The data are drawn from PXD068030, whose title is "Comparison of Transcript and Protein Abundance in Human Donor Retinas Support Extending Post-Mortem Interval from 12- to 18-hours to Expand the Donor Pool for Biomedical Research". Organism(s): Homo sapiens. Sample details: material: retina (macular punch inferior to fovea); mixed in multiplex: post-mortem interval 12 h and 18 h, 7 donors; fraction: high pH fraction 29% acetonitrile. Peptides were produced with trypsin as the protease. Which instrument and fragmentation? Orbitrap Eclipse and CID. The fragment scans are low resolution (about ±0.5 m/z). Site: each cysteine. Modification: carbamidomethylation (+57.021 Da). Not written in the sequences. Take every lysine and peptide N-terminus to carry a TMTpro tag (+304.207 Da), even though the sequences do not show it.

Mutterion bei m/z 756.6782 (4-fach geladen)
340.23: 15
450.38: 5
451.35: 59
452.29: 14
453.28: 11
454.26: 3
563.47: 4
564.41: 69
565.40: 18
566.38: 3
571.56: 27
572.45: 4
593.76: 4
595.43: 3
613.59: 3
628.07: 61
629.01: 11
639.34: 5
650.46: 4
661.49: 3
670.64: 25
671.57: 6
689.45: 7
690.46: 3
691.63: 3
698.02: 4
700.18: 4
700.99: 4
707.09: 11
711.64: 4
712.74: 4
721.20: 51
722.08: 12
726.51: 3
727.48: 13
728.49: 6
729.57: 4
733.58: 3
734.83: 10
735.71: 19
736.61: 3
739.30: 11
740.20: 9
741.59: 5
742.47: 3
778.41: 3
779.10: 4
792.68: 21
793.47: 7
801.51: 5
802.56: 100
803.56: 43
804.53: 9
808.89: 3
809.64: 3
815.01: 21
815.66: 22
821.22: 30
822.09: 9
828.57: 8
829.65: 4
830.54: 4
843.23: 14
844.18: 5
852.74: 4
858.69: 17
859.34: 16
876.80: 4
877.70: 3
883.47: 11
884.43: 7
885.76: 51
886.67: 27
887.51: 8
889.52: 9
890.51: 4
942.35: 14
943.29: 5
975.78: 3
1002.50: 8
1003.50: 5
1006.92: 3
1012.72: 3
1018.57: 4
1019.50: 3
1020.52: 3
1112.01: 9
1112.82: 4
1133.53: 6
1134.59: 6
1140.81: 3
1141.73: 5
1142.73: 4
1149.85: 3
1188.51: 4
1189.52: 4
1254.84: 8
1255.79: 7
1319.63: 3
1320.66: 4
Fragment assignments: 451.35: y1+ | 564.41: y2+ | 727.48: y3+ | 828.57: y4+ | 670.64: y9++ | 734.83: y10++ | 792.68: y11++ | 885.76: y12++ | 942.35: y13++ | 1112.01: y16++ | 689.45: b4+ | 802.56: b5+ | 1012.72: b7+ | 1141.73: b8+ | 571.56: b8++ | 1254.84: b9+ | 628.07: b9++ | 721.20: b10++ | 843.23: b12++ | 452.29: y1+ iso1 | 565.40: y2+ iso1 | 690.46: b4+ iso1 | 728.49: y3+ iso1 | 803.56: b5+ iso1 | 829.65: y4+ iso1 | 1142.73: b8+ iso1 | 1255.79: b9+ iso1
Top candidate: VDLGIPLELWDEPSVEVTYLK (confident)
Modified residues: only the fixed ones
Elemental formula: C129[13C]14H225N25[15N]4O41
Monoisotopic mass: 3022.6764 Da
Error: +2.4 ppm
Bond coverage: 12 of 20
From protein: Protein canopy homolog 4 (CNPY4, Q8N129)
Precursor neutral mass: 3022.684 Da